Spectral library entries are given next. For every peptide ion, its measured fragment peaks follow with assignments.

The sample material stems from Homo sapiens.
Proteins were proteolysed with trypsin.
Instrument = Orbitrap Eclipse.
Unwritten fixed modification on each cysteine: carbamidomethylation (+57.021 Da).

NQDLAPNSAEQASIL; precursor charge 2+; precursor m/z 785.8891
- m/z:111.776; intensity:49
- m/z:117.589; intensity:50
- m/z:136.075; intensity:58
- m/z:166.086; intensity:53
- m/z:173.129; intensity:100; assignment:internal SI-CO
- m/z:181.508; intensity:1000
- m/z:198.831; intensity:57
- m/z:201.123; intensity:103; assignment:internal SI
- m/z:210.024; intensity:59
- m/z:226.082; intensity:102; assignment:b2-NH3
- m/z:243.109; intensity:285; assignment:b2
- m/z:245.185; intensity:126; assignment:y2
- m/z:258.109; intensity:69; assignment:internal EQ
- m/z:263.139; intensity:238
- m/z:269.125; intensity:82
- m/z:279.135; intensity:77
- m/z:358.136; intensity:336; assignment:b3
- m/z:376.171; intensity:98
- m/z:383.669; intensity:55
- m/z:447.207; intensity:88
- m/z:454.191; intensity:61; assignment:b4-NH3
- m/z:471.220; intensity:336; assignment:b4
- m/z:499.218; intensity:169; assignment:internal PNSAE
- m/z:508.211; intensity:74
- m/z:525.231; intensity:104; assignment:b5-NH3
- m/z:542.258; intensity:597; assignment:b5
- m/z:610.248; intensity:70
- m/z:620.281; intensity:56
- m/z:627.272; intensity:211; assignment:internal PNSAEQ
- m/z:698.312; intensity:160
- m/z:750.309; intensity:114
- m/z:767.336; intensity:257
- m/z:768.330; intensity:97
- m/z:769.355; intensity:83
- m/z:880.423; intensity:120
- m/z:911.423; intensity:104; assignment:b9
- m/z:1029.517; intensity:212; assignment:y10
- m/z:1040.466; intensity:186; assignment:b10
- m/z:1041.485; intensity:68
- m/z:1308.585; intensity:194; assignment:b13-H2O
- m/z:1309.571; intensity:116; assignment:b13-NH3
Certainty: 99%

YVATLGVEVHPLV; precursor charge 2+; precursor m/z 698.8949
- m/z:110.071; intensity:74; assignment:Imm-H
- m/z:120.081; intensity:126
- m/z:129.101; intensity:76
- m/z:136.075; intensity:579; assignment:Imm-Y
- m/z:156.076; intensity:92
- m/z:181.510; intensity:553
- m/z:181.522; intensity:117
- m/z:185.164; intensity:583
- m/z:187.143; intensity:85
- m/z:213.159; intensity:268; assignment:y2-H2O
- m/z:215.139; intensity:134
- m/z:233.165; intensity:100
- m/z:235.119; intensity:97
- m/z:235.144; intensity:1000; assignment:a2
- m/z:239.093; intensity:111
- m/z:263.139; intensity:573; assignment:b2
- m/z:268.164; intensity:100
- m/z:277.118; intensity:89
- m/z:283.130; intensity:339
- m/z:304.042; intensity:456
- m/z:326.116; intensity:182
- m/z:328.223; intensity:139; assignment:y3
- m/z:334.175; intensity:144; assignment:b3
- m/z:342.202; intensity:126
- m/z:373.130; intensity:228
- m/z:389.131; intensity:103
- m/z:390.200; intensity:80
- m/z:401.239; intensity:77
- m/z:417.126; intensity:259
- m/z:417.214; intensity:222; assignment:b4-H2O
- m/z:422.155; intensity:97
- m/z:425.183; intensity:117
- m/z:435.225; intensity:118; assignment:b4
- m/z:447.269; intensity:155; assignment:y4-H2O
- m/z:461.170; intensity:75
- m/z:465.284; intensity:191; assignment:y4
- m/z:494.274; intensity:88
- m/z:500.164; intensity:137
- m/z:518.174; intensity:537
- m/z:522.268; intensity:319
- m/z:524.768; intensity:83
- m/z:530.299; intensity:79; assignment:b5-H2O
- m/z:559.208; intensity:93
- m/z:636.354; intensity:85
- m/z:672.257; intensity:650
- m/z:673.259; intensity:729
- m/z:681.238; intensity:137
- m/z:693.396; intensity:90; assignment:y6
- m/z:736.404; intensity:134
- m/z:743.291; intensity:227
- m/z:792.484; intensity:80
- m/z:807.434; intensity:248
- m/z:811.544; intensity:120
- m/z:849.485; intensity:696; assignment:y8
- m/z:906.356; intensity:82
- m/z:907.371; intensity:98
- m/z:908.365; intensity:112
- m/z:962.568; intensity:321; assignment:y9
- m/z:1054.443; intensity:100
- m/z:1063.617; intensity:315; assignment:y10
- m/z:1134.650; intensity:576; assignment:y11
- m/z:1145.093; intensity:88
- m/z:1183.464; intensity:218
- m/z:1184.482; intensity:82
Certainty: 99%